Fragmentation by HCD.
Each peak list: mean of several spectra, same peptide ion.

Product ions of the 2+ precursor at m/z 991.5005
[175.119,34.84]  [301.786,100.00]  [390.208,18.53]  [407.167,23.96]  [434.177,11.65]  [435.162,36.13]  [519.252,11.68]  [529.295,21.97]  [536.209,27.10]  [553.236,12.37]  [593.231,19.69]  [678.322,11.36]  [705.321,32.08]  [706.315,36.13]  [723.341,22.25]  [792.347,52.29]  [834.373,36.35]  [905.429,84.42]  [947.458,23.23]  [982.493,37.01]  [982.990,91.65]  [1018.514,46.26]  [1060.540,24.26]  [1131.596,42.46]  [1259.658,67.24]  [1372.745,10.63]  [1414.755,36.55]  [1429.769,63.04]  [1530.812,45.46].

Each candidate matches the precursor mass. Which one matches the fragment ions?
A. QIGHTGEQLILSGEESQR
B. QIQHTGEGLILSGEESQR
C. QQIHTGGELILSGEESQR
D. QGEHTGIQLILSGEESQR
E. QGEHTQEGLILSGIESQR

D: QGEHTGIQLILSGEESQR. Compare the matched b and y ions: 10 for A, 8 for B, 8 for C, 14 for D and 6 for E.

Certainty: 0.99
Peak labels: 175.119 is y1+; 390.208 is y3+; 519.252 is y4+; 705.321 is y6+; 792.347 is y7+; 905.429 is y8+; 1018.514 is y9+; 1131.596 is y10+; 1259.658 is y11+; 1372.745 is y12+; 1429.769 is y13+; 1530.812 is y14+; 553.236 is b5+; 723.341 is b7+; 434.177 is b4-H2O+; 435.162 is b4-NH3+; 536.209 is b5-NH3+; 593.231 is b6-NH3+; 706.315 is b7-NH3+; 834.373 is b8-NH3+; 947.458 is b9-NH3+; 1060.540 is b10-NH3+; 982.493 is prec-H2O++; 982.990 is prec-NH3++